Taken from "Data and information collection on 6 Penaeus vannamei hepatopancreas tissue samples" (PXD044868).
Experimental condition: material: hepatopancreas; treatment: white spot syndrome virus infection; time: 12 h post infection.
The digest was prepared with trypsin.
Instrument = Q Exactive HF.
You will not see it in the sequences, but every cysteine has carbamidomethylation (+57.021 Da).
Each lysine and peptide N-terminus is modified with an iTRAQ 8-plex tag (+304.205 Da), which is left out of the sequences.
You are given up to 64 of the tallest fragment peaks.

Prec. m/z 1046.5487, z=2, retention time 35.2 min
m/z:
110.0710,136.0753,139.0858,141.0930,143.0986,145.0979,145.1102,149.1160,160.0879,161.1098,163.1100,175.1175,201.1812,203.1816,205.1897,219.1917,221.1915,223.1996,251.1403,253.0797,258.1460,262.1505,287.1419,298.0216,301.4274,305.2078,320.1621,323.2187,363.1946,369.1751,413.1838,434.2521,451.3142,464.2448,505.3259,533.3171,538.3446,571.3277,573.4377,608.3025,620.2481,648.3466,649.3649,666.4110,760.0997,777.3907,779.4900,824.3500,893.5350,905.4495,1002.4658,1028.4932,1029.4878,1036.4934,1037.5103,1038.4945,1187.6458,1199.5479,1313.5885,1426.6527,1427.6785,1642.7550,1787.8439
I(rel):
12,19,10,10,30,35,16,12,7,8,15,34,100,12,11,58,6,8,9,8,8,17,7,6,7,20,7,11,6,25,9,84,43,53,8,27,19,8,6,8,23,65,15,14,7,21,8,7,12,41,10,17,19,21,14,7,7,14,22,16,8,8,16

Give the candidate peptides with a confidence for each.
EVDEQMYNIQSK [99%]

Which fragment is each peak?
y1 at 451.31; y2 at 538.34; y3 at 666.41; y4 at 779.49; y5 at 893.54; y7 at 1187.65; b1 at 434.25; b2 at 533.32; b3 at 648.35; b4 at 777.39; b5 at 905.45; b6 at 1036.49; b7 at 1199.55; b8 at 1313.59; a2 at 505.33; immonium Y at 136.08

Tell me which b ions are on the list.
b1, b2, b3, b4, b5, b6, b7 and b8.